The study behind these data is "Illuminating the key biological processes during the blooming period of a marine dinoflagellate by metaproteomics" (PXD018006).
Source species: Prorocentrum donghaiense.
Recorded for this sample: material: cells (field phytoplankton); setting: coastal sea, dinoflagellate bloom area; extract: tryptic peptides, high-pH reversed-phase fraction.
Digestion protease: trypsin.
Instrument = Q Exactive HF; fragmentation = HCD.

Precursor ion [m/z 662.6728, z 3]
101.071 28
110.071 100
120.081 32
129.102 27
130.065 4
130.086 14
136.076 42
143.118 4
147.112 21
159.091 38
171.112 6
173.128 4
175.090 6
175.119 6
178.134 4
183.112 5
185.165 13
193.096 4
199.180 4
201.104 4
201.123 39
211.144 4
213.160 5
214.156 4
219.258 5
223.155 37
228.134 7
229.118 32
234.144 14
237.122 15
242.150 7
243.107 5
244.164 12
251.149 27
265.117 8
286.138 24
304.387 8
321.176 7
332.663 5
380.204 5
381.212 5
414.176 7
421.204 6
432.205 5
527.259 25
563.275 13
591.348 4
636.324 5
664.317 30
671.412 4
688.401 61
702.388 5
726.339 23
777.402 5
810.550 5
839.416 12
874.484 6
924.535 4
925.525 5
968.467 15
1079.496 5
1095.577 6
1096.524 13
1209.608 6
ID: not identified
Neutral mass: 1984.997 Da